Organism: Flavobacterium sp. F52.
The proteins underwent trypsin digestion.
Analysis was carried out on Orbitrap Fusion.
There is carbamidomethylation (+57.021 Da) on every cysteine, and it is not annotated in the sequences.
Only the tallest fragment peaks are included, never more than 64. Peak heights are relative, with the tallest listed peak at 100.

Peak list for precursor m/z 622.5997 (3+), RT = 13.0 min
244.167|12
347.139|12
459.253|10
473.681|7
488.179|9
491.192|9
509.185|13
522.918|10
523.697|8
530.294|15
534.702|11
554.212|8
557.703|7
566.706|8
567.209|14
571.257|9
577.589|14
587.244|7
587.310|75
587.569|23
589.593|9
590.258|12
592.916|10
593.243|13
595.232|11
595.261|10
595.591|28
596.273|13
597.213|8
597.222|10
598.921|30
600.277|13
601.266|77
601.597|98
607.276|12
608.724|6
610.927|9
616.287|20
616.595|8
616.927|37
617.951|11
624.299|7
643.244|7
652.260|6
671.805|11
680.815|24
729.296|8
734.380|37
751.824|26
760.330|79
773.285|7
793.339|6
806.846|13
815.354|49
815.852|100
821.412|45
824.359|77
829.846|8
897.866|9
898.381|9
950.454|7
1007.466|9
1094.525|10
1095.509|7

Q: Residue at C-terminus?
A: That is lysine (K).

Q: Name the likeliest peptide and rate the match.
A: AM[Oxidation]QCQHSGESFGANTPK
P(correct): 0.99

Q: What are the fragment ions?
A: 244.167 = y2, 459.253 = y4, 530.294 = y5, 587.310 = y6, 734.380 = y7, 821.412 = y8, 950.454 = y9, 1007.466 = y10, 1094.525 = y11, 616.287 = y12²⁺, 760.330 = y14²⁺, 824.359 = y15²⁺, 897.866 = y16²⁺, 598.921 = y16³⁺, 347.139 = b3, 566.706 = b10²⁺, 607.276 = y12-H2O²⁺, 671.805 = y13-NH3²⁺, 751.824 = y14-NH3²⁺, 815.354 = y15-H2O²⁺, 815.852 = y15-NH3²⁺, 557.703 = b10-H2O²⁺, 601.266 = precursor-CH4SO³⁺, 616.595 = precursor-H2O³⁺, 616.927 = precursor-NH3³⁺, 554.212 = QCQH internal, 601.597 = precursor-CH4SO³⁺ isotope